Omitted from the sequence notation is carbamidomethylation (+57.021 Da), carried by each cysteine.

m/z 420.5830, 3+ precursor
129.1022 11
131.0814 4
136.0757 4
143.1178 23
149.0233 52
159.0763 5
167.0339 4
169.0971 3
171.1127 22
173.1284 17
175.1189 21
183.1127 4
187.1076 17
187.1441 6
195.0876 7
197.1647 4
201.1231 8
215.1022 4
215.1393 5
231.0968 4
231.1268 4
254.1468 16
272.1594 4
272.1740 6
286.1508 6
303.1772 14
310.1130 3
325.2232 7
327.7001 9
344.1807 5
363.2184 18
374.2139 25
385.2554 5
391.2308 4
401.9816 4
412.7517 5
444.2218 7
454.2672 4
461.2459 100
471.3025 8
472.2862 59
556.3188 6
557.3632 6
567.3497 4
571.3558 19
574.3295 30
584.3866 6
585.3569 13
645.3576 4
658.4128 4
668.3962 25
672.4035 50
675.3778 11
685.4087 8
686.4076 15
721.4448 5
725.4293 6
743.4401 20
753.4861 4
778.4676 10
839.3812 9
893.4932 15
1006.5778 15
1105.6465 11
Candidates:
* KLTELTLSAQR (99%)
Modifications: none
Molecular formula: C54H98N16O18
Calculated mass: 1258.7245 Da
Error: +2.1 ppm
Intensity explained: 37%
Backbone bonds with an ion: 6 of 10
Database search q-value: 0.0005
Source protein: Phasin family protein (NCAV_1536, A0A2K5ASU2)
Organism: Candidatus Nitrosocaldus
Residues the ladder does not order: K1-L5
Interpreted peaks: 175.1189 = y1; 303.1772 = y2; 374.2139 = y3; 461.2459 = y4; 231.1268 = y4++; 574.3295 = y5; 675.3778 = y6; 585.3569 = b5; 686.4076 = b6; 286.1508 = y2-NH3; 444.2218 = y4-NH3; 556.3188 = y5-H2O; 325.2232 = b3-H2O; 454.2672 = b4-H2O; 567.3497 = b5-H2O; 668.3962 = b6-H2O; 557.3632 = a5; 658.4128 = a6; 272.1594 = internal-LSA; 344.1807 = internal-LTE

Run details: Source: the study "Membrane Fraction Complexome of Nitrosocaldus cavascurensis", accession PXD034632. The sample was sourced from Candidatus Nitrosocaldus cavascurensis. The enzyme used for digestion was trypsin. The instrument in this experiment was Q Exactive HF. Processing: isotope clusters collapsed and converted to charge 1; other peaks left as measured.